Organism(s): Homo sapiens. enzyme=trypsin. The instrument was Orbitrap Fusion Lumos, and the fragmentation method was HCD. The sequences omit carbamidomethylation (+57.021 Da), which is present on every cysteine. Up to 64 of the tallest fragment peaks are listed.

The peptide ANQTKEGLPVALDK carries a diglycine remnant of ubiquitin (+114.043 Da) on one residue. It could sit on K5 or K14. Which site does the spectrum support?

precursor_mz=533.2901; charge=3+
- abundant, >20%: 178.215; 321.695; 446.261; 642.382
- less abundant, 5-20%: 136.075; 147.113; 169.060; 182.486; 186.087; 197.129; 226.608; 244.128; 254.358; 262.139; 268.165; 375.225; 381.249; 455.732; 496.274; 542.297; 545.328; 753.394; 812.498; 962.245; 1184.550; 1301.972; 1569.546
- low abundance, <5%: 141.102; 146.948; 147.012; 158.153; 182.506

There is a fit between y(6)²⁺ at 321.695, y(4) at 446.261 and y(6) at 642.382 and K5, and none between y(6)²⁺ at 321.695, y(4) at 446.261 and y(6) at 642.382 and K14. The modification is on K5: ANQTK[+114.0429]EGLPVALDK.

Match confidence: near certain, 99%
Ion assignments:
* 147.11 = y(1) +K
* 262.14 = y(2) +D
* 375.23 = y(3) +L
* 446.26 = y(4) +A
* 545.33 = y(5) +V
* 642.38 = y(6) +P
* 321.70 = y(6)²⁺
* 812.50 = y(8) +GL
* 186.09 = b(2) +AN
* 244.13 = y(2)-H2O
* 169.06 = b(2)-NH3
* 197.13 = int(PV)
* 268.17 = int(GLP)
* 381.25 = int(LPVA)
* 496.27 = int(PVALD)
* 542.30 = int(K[+114.0429]EGL)